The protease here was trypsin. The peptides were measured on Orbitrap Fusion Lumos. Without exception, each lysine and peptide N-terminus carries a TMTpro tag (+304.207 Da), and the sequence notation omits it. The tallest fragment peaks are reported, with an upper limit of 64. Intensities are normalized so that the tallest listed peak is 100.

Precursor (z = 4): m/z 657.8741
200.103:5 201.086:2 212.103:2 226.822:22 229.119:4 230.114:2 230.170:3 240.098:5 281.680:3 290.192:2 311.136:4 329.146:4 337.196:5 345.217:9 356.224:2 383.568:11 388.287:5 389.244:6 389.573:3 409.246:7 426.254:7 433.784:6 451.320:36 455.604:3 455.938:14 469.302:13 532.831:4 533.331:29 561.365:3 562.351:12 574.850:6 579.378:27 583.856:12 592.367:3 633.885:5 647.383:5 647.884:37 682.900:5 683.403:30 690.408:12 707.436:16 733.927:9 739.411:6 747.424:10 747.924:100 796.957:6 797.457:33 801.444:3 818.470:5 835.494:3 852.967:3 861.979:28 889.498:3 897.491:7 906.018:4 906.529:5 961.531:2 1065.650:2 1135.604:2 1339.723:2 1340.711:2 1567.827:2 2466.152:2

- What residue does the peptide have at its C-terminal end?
  Lysine, K.

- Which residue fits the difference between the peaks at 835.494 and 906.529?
  Measured gap 71.035 versus residue mass 71.037: a match to alanine (A).

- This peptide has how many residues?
  15 residues.

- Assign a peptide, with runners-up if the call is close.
  - EKAQTQAEVEAQQQK (confidence 99%)

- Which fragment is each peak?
    200.10 internal AQ
  201.09 internal AE
  212.10 internal QT-H2O
  229.12 internal EV
  230.11 internal QT
  281.68 y2-NH3++
  290.19 y2++
  311.14 internal QAE-H2O
  329.15 internal QAE
  433.78 b2++
  451.32 y1+
  469.30 b3++
  533.33 b4++
  561.37 y2-H2O+
  562.35 y2-NH3+
  574.85 b5-H2O++
  579.38 y2+
  583.86 b5++
  647.88 b6++
  683.40 b7++
  690.41 y3-NH3+
  707.44 y3+
  739.41 b8-NH3++
  747.92 b8++
  797.46 b9++
  818.47 y4-NH3+
  835.49 y4+
  852.97 b10-H2O++
  861.98 b10++
  889.50 y5-NH3+
  897.49 b11++
  906.53 y5+
  961.53 b12++
  1065.65 b4+